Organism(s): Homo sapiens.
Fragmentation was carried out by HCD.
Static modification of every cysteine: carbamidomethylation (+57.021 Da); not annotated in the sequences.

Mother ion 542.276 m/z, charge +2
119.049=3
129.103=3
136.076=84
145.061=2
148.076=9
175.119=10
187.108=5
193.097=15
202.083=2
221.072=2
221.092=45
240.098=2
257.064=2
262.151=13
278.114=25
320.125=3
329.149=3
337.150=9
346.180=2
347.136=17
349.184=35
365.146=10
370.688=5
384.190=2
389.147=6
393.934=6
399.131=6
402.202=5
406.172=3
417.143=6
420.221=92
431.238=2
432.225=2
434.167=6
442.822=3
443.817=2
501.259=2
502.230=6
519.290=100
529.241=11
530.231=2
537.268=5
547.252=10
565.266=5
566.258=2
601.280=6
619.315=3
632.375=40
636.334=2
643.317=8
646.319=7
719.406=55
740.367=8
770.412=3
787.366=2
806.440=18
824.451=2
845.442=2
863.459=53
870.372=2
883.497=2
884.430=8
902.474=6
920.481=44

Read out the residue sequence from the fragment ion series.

The precursor at m/z 542.276, charge 2+, has a neutral mass of 1082.537 Da.

Reading from the C-terminal end, the y series starts at water plus a proton (19.018):
y1 175.119: +156.101 = R
y2 262.151: +87.032 = S
y3 349.184: +87.033 = S
y4 420.221: +71.037 = A
y5 519.290: +99.069 = V
y6 632.375: +113.085 = L/I
y7 719.406: +87.031 = S
y8 806.440: +87.034 = S
y9 863.459: +57.019 = G
y10 920.481: +57.022 = G
Subtracting the last y ion from MH+: 163.06 = Y

b series, N-terminal residue first, counted from a proton (1.007):
b2 221.092: +220.085 = a gap, perhaps G + Y
b3 278.114: +57.022 = G
b4 365.146: +87.032 = S
b6 565.266: +200.120 = a gap, perhaps L/I + S, or T + V

Match = YGGSSLVASSR, mass (calc.) = 1082.536 Da. The ladders do not distinguish L from I.

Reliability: 99%
Ions assigned: y5+ at 519.290 | y4+ at 420.221 | Imm-Y at 136.076 | y7+ at 719.406 | y9+ at 863.459 | b2+ at 221.092 | y10+ at 920.481 | y6+ at 632.375 | y3+ at 349.184 | b3+ at 278.114 | y8+ at 806.440 | b4-H2O+ at 347.136 | a2+ at 193.097 | y2+ at 262.151 | y1+ at 175.119 | b6-H2O+ at 547.252 | b4+ at 365.146 | a4+ at 337.150 | b7-H2O+ at 646.319 | b5-H2O+ at 434.167 | y10-H2O+ at 902.474 | a6+ at 537.268 | b6+ at 565.266 | internal GGS at 202.083 | internal GS at 145.061 | y9-H2O+ at 845.442